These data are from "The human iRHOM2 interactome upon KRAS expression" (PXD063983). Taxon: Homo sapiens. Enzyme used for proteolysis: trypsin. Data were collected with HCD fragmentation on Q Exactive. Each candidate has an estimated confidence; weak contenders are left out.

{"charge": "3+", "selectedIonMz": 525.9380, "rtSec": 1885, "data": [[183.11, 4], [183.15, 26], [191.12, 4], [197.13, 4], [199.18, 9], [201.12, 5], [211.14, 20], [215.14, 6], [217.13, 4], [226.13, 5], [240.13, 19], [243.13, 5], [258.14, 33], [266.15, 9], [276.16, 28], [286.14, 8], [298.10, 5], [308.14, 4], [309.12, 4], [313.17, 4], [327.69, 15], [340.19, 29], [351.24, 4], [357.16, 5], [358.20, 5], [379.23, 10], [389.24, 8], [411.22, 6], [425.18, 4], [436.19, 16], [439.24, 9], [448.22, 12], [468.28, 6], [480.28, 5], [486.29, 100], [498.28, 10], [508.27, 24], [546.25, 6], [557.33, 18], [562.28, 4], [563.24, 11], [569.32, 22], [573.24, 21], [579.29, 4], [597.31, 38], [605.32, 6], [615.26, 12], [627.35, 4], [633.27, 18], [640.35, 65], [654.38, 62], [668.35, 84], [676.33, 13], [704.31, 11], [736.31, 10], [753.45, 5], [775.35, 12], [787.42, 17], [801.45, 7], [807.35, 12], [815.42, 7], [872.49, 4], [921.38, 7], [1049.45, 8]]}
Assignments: y2+ +EK = 276.16, y3+ +I = 389.24, y4+ +P = 486.29, y5+ +A = 557.33, y6+ +P = 654.38, y6++ = 327.69, y7+ +F = 801.45, y8+ +A = 872.49, b6+ = 704.31, b7+ +A = 775.35, y2-H2O+ = 258.14, y4-H2O+ = 468.28, PAP internal = 266.15, PIE internal = 340.19, PAPI internal = 379.23, APIE internal = 411.22
Best hit: C[Carbamidomethyl]K[Carboxymethyl]VNSGAFPAPIEK
Match probability: 35%
Alternative assignments: something else, 65%
Observed mass: 1574.792 Da